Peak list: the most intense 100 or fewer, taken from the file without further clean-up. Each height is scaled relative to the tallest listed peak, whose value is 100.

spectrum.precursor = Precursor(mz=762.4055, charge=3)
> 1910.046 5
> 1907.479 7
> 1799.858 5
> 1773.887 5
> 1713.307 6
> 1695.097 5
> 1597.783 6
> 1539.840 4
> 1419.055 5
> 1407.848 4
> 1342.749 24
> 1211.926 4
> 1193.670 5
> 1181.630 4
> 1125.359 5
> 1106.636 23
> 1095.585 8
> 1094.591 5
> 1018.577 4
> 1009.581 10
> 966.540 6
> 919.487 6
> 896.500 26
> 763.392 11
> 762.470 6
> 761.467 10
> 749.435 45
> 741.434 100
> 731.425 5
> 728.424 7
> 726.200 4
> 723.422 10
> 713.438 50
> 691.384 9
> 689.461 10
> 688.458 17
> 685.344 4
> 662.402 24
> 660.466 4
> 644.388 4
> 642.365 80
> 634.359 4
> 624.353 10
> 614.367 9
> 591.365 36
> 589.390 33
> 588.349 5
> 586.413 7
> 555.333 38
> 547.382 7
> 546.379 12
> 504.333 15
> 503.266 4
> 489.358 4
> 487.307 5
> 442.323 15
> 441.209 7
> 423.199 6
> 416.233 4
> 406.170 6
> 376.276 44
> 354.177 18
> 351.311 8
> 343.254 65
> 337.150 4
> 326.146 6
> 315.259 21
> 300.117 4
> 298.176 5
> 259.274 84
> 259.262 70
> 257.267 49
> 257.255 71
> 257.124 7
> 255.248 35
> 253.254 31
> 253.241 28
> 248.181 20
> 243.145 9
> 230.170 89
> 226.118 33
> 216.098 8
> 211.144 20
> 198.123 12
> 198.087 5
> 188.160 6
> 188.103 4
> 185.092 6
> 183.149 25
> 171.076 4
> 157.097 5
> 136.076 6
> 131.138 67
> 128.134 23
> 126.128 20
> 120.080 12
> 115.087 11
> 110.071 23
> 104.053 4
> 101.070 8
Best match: [TMT6plex]-IVFVNTDSC[Carbamidomethyl]MQSQGLK[TMT6plex]
Reliability: probable, 90%
Formula: C93[13C]8H167N23[15N]2O30S2; Calculated mass: 2284.1961 Da; Explained intensity: 26%; Cleavages seen: 8 of 15; From protein: Neutral ceramidase (MGAL_10B062732, A0A8B6BSA5); Protein's organism: Mytilus galloprovincialis; Observed mass: 2284.195 Da; Stretches of unproven order: N5-D7, S8-Q13
Fragment assignments:
- imm Q, 101.070
- imm M, 104.053
- imm F, 120.080
- reporter ion, 126.128
- reporter ion, 128.134
- reporter ion, 131.138
- cleaved tag, 230.170
- a1, 315.259
- b1, 343.254
- y1, 376.276
- b2, 442.323
- y2, 489.358
- y3, 546.379
- y3 isotope, 547.382
- b3, 589.390
- a4, 660.466
- b4, 688.458
- b4 isotope, 689.461
- b7, 1018.577

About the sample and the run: Sample species: Mytilus galloprovincialis. Sample details: material: oocytes; multiplexed conditions: seawater control, DMSO 1.5 M, ethylene glycol 1.5 M, each cryoprotectant with flash freezing or monitored slow freezing; fraction: 7. Protein digestion was performed with trypsin. Instrument for these spectra: LTQ Orbitrap Elite.